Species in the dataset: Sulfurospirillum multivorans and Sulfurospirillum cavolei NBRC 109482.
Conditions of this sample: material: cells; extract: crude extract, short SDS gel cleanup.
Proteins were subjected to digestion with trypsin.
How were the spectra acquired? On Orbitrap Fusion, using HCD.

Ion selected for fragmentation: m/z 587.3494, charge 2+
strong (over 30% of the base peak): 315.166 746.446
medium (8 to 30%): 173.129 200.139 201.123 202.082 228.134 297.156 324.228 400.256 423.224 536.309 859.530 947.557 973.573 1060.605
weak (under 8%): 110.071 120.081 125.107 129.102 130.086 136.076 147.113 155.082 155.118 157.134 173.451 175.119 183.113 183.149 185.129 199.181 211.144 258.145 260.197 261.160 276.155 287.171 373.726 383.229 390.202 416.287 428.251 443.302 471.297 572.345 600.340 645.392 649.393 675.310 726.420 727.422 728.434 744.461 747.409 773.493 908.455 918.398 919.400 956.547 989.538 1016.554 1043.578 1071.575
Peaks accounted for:
147.113 → y1 +K
276.155 → y2 +E
423.224 → y3 +F
536.309 → y4 +L
649.393 → y5 +I
746.446 → y6 +P
373.726 → y6++
859.530 → y7 +L
973.573 → y8 +N
1060.605 → y9 +S
201.123 → b2 +LS
315.166 → b3 +N
428.251 → b4 +L
129.102 → y1-H2O
130.086 → y1-NH3
258.145 → y2-H2O
728.434 → y6-H2O
956.547 → y8-NH3
1043.578 → y9-NH3
183.113 → b2-H2O
297.156 → b3-H2O
173.129 → a2
287.171 → a3
400.256 → a4
183.149 → internal LP-CO
200.139 → internal NL-CO
202.082 → internal SN
211.144 → internal LP
228.134 → internal NL
261.160 → internal LF
324.228 → internal LPI
390.202 → internal LFE
471.297 → internal PILF
600.340 → internal PILFE
120.081 → Imm-F
Peptide call: LSNLPILFEK
Match confidence: high
Modified residues: none
Molecular formula: C56H92N12O15
Calculated monoisotopic mass: 1172.6805 Da
Bond coverage: 9 of 9
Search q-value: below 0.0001
Organism: Sulfurospirillum multivorans
Observed mass: 1172.684 Da